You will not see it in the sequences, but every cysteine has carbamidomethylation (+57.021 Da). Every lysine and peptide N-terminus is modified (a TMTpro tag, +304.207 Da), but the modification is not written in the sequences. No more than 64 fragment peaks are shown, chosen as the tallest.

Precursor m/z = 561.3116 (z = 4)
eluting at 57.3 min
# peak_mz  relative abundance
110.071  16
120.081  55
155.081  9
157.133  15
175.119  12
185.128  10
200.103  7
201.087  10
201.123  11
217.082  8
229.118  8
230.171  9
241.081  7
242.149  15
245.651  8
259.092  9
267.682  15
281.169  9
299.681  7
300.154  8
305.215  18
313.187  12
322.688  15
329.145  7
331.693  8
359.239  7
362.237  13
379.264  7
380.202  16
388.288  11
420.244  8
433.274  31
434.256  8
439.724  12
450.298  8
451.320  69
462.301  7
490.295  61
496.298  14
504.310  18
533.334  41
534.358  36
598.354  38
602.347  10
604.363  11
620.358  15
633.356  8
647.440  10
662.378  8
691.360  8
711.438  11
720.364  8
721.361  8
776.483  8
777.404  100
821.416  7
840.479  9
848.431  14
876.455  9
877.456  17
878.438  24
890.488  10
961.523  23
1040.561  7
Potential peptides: {"GQATDIAIQAEEIM(+15.99)K": "99%"}
Mods: oxidation on M14; Explained intensity: 50%; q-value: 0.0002; From protein: ATP-dependent Clp protease proteolytic subunit, mitochondrial (CLPP, Q16740); Position in protein: 186-200; Species: Homo sapiens; Stretches of unproven order: A3-T4, I8-Q9, A10-E11
Annotated peaks: 267.682 is y2-CH4SO++, 299.681 is y2++, 300.154 is int(DIA), 305.215 is intact tag, 313.187 is int(AIQ), 329.145 is int(QAE), 362.237 is b1+, 451.320 is y1+, 462.301 is a2+, 490.295 is b2+, 533.334 is a3+, 534.358 is y2-CH4SO+, 598.354 is y2+, 647.440 is y3-CH4SO+, 662.378 is b4+, 711.438 is y3+, 776.483 is y4-CH4SO+, 777.404 is b5+, 840.479 is y4+, 890.488 is b6+, 961.523 is b7+, 1040.561 is y6+

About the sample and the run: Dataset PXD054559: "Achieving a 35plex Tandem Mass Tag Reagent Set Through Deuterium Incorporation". Species sampled: Homo sapiens. Recorded for this sample: material: cells. Digestion was done with trypsin. Fragmentation type: HCD.